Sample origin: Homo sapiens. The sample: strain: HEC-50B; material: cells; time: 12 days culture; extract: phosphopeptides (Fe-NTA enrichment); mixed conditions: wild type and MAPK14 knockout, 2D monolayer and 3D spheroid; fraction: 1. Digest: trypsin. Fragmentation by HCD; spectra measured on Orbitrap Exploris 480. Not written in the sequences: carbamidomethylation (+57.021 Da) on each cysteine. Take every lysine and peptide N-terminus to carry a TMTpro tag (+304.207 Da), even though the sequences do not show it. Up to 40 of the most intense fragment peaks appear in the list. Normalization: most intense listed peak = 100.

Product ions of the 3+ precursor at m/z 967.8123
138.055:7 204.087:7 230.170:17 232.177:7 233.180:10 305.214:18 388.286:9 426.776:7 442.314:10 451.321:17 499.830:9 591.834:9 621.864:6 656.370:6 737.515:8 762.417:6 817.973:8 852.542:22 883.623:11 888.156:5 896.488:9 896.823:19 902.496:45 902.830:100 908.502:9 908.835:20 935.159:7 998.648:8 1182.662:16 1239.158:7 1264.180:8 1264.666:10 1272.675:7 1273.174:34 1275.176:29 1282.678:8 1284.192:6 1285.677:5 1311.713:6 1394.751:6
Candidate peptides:
  KDQSDET(+79.97)S(+79.97)EDDKK: 0.99
Modified residues: phosphorylation on T7 and phosphorylation on S8 | Chemical formula: C91[13C]28H199N21[15N]8O48P2 | Theoretical neutral mass: 2900.4200 Da | Precursor error: -1.7 ppm | Intensity explained: 30% | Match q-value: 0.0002 | Protein: Transcriptional regulator ATRX (ATRX, P46100) | Taxon: Homo sapiens | Neutral mass: 2900.415 Da
Peaks accounted for: 451.321 -> y1, 883.623 -> y2, 442.314 -> y2^2, 998.648 -> y3, 499.830 -> y3^2, 621.864 -> y5^2, 737.515 -> b1, 852.542 -> b2, 426.776 -> b2^2, 1182.662 -> b5, 591.834 -> b5^2, 1311.713 -> b6, 656.370 -> y6-H3PO4^2, 1394.751 -> b7-H3PO4, 935.159 -> parent-H3PO4^3, 305.214 -> intact tag